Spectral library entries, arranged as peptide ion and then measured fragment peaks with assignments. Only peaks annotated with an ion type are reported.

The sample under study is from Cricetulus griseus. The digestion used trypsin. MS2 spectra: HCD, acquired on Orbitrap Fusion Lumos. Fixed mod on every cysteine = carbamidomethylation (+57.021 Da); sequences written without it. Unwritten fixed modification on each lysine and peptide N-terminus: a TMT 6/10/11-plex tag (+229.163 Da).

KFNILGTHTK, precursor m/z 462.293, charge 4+
120.081 53 Imm-F
211.119 35 internal TH-CO
230.170 486 whole tag
239.114 78 internal TH
262.118 37 internal FN
294.218 63 b1^2
298.689 243 y3-H2O^2
307.695 67 y3^2
367.752 97 b2^2
376.276 456 y1
424.773 999 b3^2
434.262 31 y6-H2O^2
457.790 74 parent-H2O^4
458.041 37 parent-NH3^4
459.312 66 y2-H2O
477.323 758 y2
481.315 534 b4^2
490.965 38 b9^3
537.857 384 b5^2
566.368 540 b6^2
596.371 61 y3-H2O
607.886 115 b7-H2O^2
614.381 100 y3
616.892 149 b7^2
715.428 29 y4
754.440 58 y5-H2O
772.451 82 y5
848.537 75 b3
961.623 32 b4
Confidence in the match: 99%

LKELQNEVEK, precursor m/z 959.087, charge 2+
230.170 999 whole tag
315.259 81 a1
343.255 82 b1
376.276 319 y1
487.309 45 y2-H2O
505.319 148 y2
604.387 132 y3
657.396 101 b7^2
672.517 66 a2
700.513 164 b2
706.931 44 b8^2
733.428 58 y4
787.962 53 y9^2
801.561 108 a3
829.555 303 b3
847.472 124 y5
914.645 74 a4
942.639 135 b4
950.081 70 parent-H2O^2
950.571 117 parent-NH3^2
975.532 63 y6
1042.702 48 a5
1070.698 175 b5
1088.616 125 y7
1184.741 152 b6
1217.659 69 y8
1285.788 120 a7
1313.784 298 b7
1384.858 43 a8
1412.853 95 b8
1541.896 120 b9
1574.916 87 y9
Confidence in the match: 99%

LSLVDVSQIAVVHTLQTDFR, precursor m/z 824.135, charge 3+
120.081 193 Imm-F
158.093 74 y1-NH3
169.097 48 internal VS-H2O
175.119 199 y1
187.108 51 internal VS
197.129 69 internal TL-H2O
214.155 63 internal QI-CO
215.103 70 internal VD
215.139 57 internal TL
216.098 100 internal SQ
230.171 956 whole tag
237.135 59 internal VH
239.114 61 internal HT
242.150 55 internal QI
305.161 57 y2-NH3
315.260 69 a1
322.188 669 y2
343.255 107 b1
430.287 127 b2
480.258 53 internal HTLQ
509.260 45 y8^2
543.372 225 b3
642.440 281 b4
666.323 46 y5
757.468 999 b5
779.407 123 y6
856.536 321 b6
880.455 230 y7
925.557 146 b7-H2O
943.569 163 b7
1017.514 340 y8
1043.632 56 a8
1053.617 132 b8-H2O
1071.628 273 b8
1116.583 247 y9
1184.711 86 b9
1215.651 141 y10
1255.750 84 b10
1286.690 186 y11
1399.775 49 y12
Confidence in the match: 99%

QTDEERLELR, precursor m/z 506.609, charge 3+
158.092 190 y1-NH3
175.119 644 y1
230.170 999 whole tag
271.177 129 y2-NH3
288.203 798 y2
330.234 112 a1
335.206 108 y5-NH3^2
343.720 208 y5^2
358.230 171 b1
399.235 181 y3-H2O
408.240 418 y6^2
417.245 260 y3
459.276 109 b2
472.762 373 y7^2
494.748 189 b6^2
528.278 163 internal EERL
530.330 336 y4
574.304 736 b3
580.799 162 y9^2
615.813 423 b8^2
669.404 152 y5-NH3
703.346 330 b4
798.446 118 y6-NH3
927.490 104 y7-NH3
1143.566 165 y9-NH3
Confidence in the match: 99%

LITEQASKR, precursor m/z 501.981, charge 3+
175.119 276 y1
230.170 999 whole tag
315.260 187 a1
343.255 429 b1
400.752 56 y5-H2O^2
409.756 377 y5^2
428.343 55 a2
456.338 372 b2
495.977 78 parent-H2O^3
515.351 97 y2-NH3
524.802 164 y7^2
539.376 187 b3-H2O
557.387 317 b3
581.344 399 y8^2
602.383 251 y3-NH3
658.434 95 a4
668.419 57 b4-H2O
686.429 401 b4
690.446 67 y4
801.478 79 y5-NH3
814.488 149 b5
818.505 77 y5
885.526 69 b6
947.548 75 y6
1031.568 81 y7-NH3
1048.595 217 y7
1161.678 71 y8
Confidence in the match: 99%